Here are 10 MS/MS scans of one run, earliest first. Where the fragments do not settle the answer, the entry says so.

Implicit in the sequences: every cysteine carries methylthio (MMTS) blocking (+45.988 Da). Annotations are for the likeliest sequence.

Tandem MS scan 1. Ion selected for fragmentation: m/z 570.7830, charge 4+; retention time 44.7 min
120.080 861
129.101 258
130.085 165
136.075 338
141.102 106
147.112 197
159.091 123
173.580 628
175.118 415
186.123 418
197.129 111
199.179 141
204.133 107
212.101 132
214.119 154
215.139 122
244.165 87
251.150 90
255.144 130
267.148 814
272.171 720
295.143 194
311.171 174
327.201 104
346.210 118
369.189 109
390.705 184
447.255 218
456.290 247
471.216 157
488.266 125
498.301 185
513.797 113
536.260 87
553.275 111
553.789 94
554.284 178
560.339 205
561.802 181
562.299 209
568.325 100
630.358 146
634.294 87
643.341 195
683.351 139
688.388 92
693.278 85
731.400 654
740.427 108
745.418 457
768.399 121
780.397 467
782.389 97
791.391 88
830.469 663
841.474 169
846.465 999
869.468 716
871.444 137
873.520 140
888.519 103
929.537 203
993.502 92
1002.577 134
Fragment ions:
147.112 → y1 +K
568.325 → y5
683.351 → y6 +D
780.397 → y7 +P
390.705 → y7 2+
536.260 → y9 2+ +QY
214.119 → b2 +NV
327.201 → b3 +I
129.101 → y1-H2O
130.085 → y1-NH3
186.123 → a2
136.075 → Imm-Y
159.091 → Imm-W
Putative peptide: NVIIWGNHSSTQYPDVNHAK, probability 0.90
Probably co-isolated: IRIDELEPR [z=2] - y1 175.118, y2 272.171, b4 498.301, y5 643.341, b6 740.427, b7 869.468, y7 871.444

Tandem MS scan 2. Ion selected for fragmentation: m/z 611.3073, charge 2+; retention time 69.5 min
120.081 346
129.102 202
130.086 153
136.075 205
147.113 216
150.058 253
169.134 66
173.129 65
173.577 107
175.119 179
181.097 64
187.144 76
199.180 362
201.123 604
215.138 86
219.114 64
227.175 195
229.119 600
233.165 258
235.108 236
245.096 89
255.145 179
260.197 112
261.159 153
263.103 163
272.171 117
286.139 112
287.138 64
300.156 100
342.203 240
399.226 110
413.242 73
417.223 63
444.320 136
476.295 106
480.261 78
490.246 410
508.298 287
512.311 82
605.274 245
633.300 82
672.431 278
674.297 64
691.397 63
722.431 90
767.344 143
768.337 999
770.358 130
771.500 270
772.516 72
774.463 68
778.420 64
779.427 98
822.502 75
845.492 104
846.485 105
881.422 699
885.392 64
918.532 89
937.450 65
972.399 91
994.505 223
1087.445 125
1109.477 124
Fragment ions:
147.113 → y1 +K
260.197 → y2 +I
444.320 → y4 +AL
672.431 → y6 +LD
771.500 → y7 +V
918.532 → y8 +M[Oxidation]
508.298 → y9 2+ +P
129.102 → y1-H2O
130.086 → y1-NH3
476.295 → y9-CH4SO 2+
Putative peptide: CGPM[Oxidation]VLDALIK, probability 0.90
Probably co-isolated: DLLIYDSMPR [z=2] - y1 175.119, b2 229.119, y2 272.171, b3 342.203, y4 490.246, y5 605.274, y6 768.337, y7 881.422, y8 994.505

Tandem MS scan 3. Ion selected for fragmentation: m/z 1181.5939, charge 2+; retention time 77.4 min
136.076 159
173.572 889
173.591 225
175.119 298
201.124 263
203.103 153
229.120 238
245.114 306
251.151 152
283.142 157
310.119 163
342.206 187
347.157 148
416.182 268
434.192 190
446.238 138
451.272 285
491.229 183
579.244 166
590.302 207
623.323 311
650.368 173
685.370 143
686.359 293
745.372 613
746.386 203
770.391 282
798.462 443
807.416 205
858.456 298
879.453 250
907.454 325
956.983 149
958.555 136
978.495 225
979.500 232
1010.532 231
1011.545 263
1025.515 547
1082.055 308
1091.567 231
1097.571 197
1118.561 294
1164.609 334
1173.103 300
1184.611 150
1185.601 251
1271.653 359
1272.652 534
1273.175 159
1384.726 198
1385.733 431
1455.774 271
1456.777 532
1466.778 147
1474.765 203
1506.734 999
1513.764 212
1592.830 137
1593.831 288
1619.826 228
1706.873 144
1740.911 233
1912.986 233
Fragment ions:
175.119 → y1 +R
685.370 → y5
798.462 → y6 +L
1010.532 → y8 +PD
1097.571 → y9 +S
1184.611 → y10 +S
1271.653 → y11 +S
1384.726 → y12 +L
1455.774 → y13 +A
1592.830 → y14 +H
201.124 → b2 +SL
451.272 → b4 +LH
623.323 → b6 +GD
770.391 → b7 +F
907.454 → b8 +H
978.495 → b9 +A
1091.567 → b10 +L
879.453 → a8
1173.103 → prec-NH3 2+
310.119 → internal HGD
136.076 → Imm-Y
979.500 → b9 isotope
1272.652 → y11 isotope
Putative peptide: SLLHGDFHALSSSPDLFSYIR, probability 0.99

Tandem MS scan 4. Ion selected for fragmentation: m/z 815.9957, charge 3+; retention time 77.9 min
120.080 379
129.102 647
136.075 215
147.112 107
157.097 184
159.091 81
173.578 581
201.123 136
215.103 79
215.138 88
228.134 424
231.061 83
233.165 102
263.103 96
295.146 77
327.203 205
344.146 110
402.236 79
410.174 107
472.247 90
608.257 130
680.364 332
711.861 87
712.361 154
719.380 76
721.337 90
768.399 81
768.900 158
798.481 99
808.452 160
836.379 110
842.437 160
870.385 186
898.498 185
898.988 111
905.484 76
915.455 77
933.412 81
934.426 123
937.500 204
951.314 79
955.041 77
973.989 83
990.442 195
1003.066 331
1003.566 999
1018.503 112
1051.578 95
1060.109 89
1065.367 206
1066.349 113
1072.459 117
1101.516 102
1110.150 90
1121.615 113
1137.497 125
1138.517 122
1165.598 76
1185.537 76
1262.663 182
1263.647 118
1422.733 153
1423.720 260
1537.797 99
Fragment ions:
147.112 → y1 +K
402.236 → y4 +PGT
608.257 → y6 +CG
721.337 → y7 +I
836.379 → y8 +D
933.412 → y9 +P
990.442 → y10 +G
1137.497 → y11 +F
951.314 → b8
1065.367 → b9 +N
129.102 → y1-H2O
410.174 → y8-NH3 2+
120.080 → Imm-F
136.075 → Imm-Y
Putative peptide: DM[Oxidation]HGDSEYNIMFGPDICGPGTK, probability 0.90
Probably co-isolated: GVDDLDFFIGDEAIEKPTYATK [z=3] - b2 157.097, y6 680.364, y7 808.452, y8 937.500, y10 1121.615

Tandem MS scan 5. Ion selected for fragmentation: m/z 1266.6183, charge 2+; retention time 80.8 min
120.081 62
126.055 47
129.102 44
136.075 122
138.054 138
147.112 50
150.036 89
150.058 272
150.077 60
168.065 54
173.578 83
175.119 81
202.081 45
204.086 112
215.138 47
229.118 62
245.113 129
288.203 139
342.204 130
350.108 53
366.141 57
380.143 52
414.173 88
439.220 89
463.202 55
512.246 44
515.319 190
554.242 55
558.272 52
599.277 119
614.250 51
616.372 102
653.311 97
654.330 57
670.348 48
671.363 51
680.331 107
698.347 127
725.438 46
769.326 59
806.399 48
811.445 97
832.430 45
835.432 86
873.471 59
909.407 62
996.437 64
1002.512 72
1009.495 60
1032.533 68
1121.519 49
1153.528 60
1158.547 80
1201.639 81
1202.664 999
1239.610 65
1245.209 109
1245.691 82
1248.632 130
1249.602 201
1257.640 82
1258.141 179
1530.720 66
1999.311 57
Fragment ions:
147.112 → y1 +K
515.319 → y5
616.372 → y6 +T
873.471 → y8 +QE
1002.512 → y9 +E
512.246 → b5
599.277 → b6 +S
698.347 → b7 +V
811.445 → b8 +L
1158.547 → b11 +SEM
1530.720 → b14 +QMI
129.102 → y1-H2O
680.331 → b7-H2O
1009.495 → b10-H2O
670.348 → a7
Putative peptide: SSISHSVLSEMQMIEQETPLSAK, probability 0.90

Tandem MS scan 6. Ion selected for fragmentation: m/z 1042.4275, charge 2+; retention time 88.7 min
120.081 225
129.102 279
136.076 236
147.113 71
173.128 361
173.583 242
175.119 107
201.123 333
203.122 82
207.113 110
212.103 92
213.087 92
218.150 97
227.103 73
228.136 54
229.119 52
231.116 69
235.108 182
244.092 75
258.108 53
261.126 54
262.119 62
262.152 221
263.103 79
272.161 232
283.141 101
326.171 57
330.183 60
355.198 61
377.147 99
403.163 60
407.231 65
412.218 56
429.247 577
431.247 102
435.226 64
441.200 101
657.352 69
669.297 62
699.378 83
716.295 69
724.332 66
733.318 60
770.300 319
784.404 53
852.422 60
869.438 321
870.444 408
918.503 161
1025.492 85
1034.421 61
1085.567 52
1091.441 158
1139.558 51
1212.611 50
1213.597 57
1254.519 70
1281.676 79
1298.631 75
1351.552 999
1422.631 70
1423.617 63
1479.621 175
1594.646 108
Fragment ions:
175.119 → y1 +R
262.152 → y2 +S
770.300 → y6
1034.421 → y8 +YT
1091.441 → y9 +G
1351.552 → y11 +PY
1479.621 → y13 +GA
1594.646 → y14 +D
263.103 → b2 +DF
377.147 → b3 +N
733.318 → b7
716.295 → b7-NH3
235.108 → a2
244.092 → internal DGA
120.081 → Imm-F
136.076 → Imm-Y
Putative peptide: DFNLDGAPYGYTPFCDSR, probability 0.99

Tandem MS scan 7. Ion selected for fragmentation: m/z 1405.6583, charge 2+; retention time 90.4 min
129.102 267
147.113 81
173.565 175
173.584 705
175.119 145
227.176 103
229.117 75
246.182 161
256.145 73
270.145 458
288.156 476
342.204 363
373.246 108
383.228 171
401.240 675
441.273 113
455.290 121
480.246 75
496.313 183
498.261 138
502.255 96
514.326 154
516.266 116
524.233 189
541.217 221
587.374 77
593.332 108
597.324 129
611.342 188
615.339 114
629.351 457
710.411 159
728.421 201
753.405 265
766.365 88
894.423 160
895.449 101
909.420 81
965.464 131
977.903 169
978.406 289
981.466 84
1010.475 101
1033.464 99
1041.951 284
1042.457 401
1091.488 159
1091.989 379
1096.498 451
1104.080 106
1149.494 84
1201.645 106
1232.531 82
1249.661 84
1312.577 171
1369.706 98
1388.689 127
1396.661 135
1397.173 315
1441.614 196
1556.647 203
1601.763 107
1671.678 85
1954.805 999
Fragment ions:
175.119 → y1 +R
524.233 → y4 +TCV
766.365 → y6 +LE
894.423 → y7 +Q
965.464 → y8 +A
1096.498 → y9 +M
1312.577 → y11 +TD
1441.614 → y12 +E
1556.647 → y13 +D
1671.678 → y14 +D
1954.805 → y16 +PW
977.903 → y16 2+
1041.951 → y17 2+ +K
1091.488 → y18 2+ +V
288.156 → b3 +SSI
401.240 → b4 +L
514.326 → b5 +L
629.351 → b6 +D
728.421 → b7 +V
1369.706 → b12
270.145 → b3-H2O
383.228 → b4-H2O
496.313 → b5-H2O
611.342 → b6-H2O
710.411 → b7-H2O
373.246 → a4
1396.661 → prec-H2O 2+
227.176 → internal IL
229.117 → internal LD
342.204 → internal LLD
441.273 → internal LLDV
455.290 → internal ILLD
978.406 → y16 2+ isotope
1042.457 → y17 2+ isotope
1091.989 → y18 2+ isotope
1397.173 → prec-H2O 2+ isotope
Putative peptide: SSILLDVKPWDDETDMAQLETCVR, probability 0.99

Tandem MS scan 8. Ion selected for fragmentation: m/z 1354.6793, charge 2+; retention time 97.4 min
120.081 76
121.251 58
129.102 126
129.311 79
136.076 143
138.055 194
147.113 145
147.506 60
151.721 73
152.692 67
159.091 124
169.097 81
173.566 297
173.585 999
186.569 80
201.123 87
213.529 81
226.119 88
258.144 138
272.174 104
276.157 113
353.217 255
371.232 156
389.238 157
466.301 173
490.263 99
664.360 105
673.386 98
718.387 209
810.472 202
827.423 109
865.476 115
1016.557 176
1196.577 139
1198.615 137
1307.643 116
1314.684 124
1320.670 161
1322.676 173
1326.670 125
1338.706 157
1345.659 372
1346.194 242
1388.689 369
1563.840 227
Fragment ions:
147.113 → y1 +K
276.157 → y2 +E
389.238 → y3 +L
865.476 → y7
1320.670 → y12
371.232 → b4
1388.689 → b12
129.102 → y1-H2O
258.144 → y2-H2O
353.217 → b4-H2O
466.301 → b5-H2O
1345.659 → prec-H2O 2+
120.081 → Imm-F
Putative peptide: GIISILDEECLRPGEATDLTFLEK, probability 0.90

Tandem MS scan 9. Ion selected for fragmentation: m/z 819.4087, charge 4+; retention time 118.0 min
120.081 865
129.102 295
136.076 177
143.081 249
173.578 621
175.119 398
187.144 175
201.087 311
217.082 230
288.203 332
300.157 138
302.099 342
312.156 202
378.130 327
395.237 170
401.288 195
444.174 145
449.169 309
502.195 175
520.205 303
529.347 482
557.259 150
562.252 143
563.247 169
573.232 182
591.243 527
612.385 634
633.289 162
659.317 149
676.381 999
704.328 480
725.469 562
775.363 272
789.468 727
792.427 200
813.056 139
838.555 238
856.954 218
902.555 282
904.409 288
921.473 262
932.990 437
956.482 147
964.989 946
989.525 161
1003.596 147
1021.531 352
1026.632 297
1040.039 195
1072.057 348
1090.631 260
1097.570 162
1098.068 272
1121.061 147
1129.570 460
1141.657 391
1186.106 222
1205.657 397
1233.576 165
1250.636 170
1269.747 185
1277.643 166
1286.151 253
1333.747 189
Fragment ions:
175.119 → y1 +R
288.203 → y2 +L
401.288 → y3 +L
529.347 → y4 +Q
676.381 → y5 +M[Oxidation]
789.468 → y6 +I
395.237 → y6 2+
902.555 → y7 +L
1003.596 → y8 +T
1090.631 → y9 +S
1205.657 → y10 +D
1333.747 → y11 +K
792.427 → y13 2+ +SY
856.954 → y14 2+ +E
921.473 → y15 2+ +E
964.989 → y16 2+ +S
1021.531 → y17 2+ +L
1072.057 → y18 2+ +T
1129.570 → y19 2+ +D
1186.106 → y20 2+ +L
1250.636 → y21 2+ +E
1286.151 → y22 2+ +A
143.081 → b2 +AA
520.205 → b5 +FDD
591.243 → b6 +A
704.328 → b7 +I
775.363 → b8 +A
904.409 → b9 +E
1233.576 → b12 +LDT
612.385 → y5-CH4SO
725.469 → y6-CH4SO
838.555 → y7-CH4SO
1026.632 → y9-CH4SO
1141.657 → y10-CH4SO
932.990 → y16-CH4SO 2+
956.482 → y16-NH3 2+
989.525 → y17-CH4SO 2+
1097.570 → y19-CH4SO 2+
1121.061 → y19-NH3 2+
1277.643 → y22-NH3 2+
502.195 → b5-H2O
573.232 → b6-H2O
563.247 → a6
201.087 → internal AE
217.082 → internal DT
300.157 → internal DAI
302.099 → internal DDA
378.130 → internal FDD
449.169 → internal AFDD
120.081 → Imm-F
136.076 → Imm-Y
1098.068 → y19-CH4SO 2+ isotope
Putative peptide: AAFDDAIAELDTLSEESYKDSTLIM[Oxidation]QLLR, probability 0.99

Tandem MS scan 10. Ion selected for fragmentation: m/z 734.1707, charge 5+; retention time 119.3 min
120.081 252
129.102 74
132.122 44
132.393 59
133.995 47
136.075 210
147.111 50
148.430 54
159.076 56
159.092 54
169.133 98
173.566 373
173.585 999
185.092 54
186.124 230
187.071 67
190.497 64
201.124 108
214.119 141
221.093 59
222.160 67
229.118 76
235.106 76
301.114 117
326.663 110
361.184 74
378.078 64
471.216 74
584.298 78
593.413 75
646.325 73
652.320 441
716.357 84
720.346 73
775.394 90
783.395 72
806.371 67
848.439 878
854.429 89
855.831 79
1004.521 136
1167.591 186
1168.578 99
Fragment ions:
361.184 → y3 +EGR
652.320 → y6 +PGH
326.663 → y6 2+
848.439 → y8 +PV
1004.521 → y10 +GV
1167.591 → y11 +Y
584.298 → y11 2+
187.071 → b2 +GE
301.114 → b3 +N
471.216 → b5 +VA
159.076 → a2
186.124 → internal NV-CO
201.124 → internal EV-CO
214.119 → internal NV
221.093 → internal YG
229.118 → internal EV
120.081 → Imm-F
136.075 → Imm-Y
Putative peptide: GENVATTEVADIVGLVDFVEEVNVYGVPVPGHEGR, probability 0.60

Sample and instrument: Derived from Mus musculus. The study compares the lacrimal gland proteome of a mouse model of Sjögren's disease and aqueous-deficient dry eye with wild-type control mice. Lacrimal glands from 38-week-old male NOD-derived NOR/LtJ mice and age- and sex-matched BALB/c controls were analysed by label-free quantitative proteomics. Sample conditions: material: lacrimal gland; strain: BALB/c; health: healthy control; time: 38 weeks of age; extract: urea lysate, S-Trap tryptic digest. The proteins underwent trypsin digestion. MS/MS on Orbitrap Fusion ETD, fragmentation by HCD.